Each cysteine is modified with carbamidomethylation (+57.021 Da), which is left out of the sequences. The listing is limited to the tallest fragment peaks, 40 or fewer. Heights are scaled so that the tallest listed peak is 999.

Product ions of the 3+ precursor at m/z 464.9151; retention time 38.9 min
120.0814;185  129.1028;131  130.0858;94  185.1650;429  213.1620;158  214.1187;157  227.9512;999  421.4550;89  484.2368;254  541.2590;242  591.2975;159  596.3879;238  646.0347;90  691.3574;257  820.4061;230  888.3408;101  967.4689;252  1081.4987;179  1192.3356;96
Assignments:
y5+ 691.3574
y6+ +E 820.4061
y7+ +F 967.4689
y7++ 484.2368
y8+ +N 1081.4987
y8++ 541.2590
b2+ +LV 213.1620
y1-H2O+ 129.1028
y1-NH3+ 130.0858
a2+ 185.1650
internal VN 214.1187
imm. F 120.0814
Plausible peptides:
  LVVNFECDRLK (prob. 0.99)
PTMs: only the fixed ones
Calculated monoisotopic mass: 1391.7231 Da
Precursor error: +0.3 ppm
Bond coverage: 5 of 10
Observed mass: 1391.723 Da
Residues whose order the peaks leave open: L1-V2, C7-K11

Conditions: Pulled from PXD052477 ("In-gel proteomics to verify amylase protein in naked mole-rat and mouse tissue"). The study covers Mus musculus and Heterocephalus glaber. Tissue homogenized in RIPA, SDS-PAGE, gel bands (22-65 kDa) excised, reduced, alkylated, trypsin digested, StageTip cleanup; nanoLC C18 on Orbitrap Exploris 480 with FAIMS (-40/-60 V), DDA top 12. Sample conditions: extract: in-gel tryptic digest. Protein digestion was performed with trypsin. Recorded with HCD fragmentation (instrument: Orbitrap Exploris 480).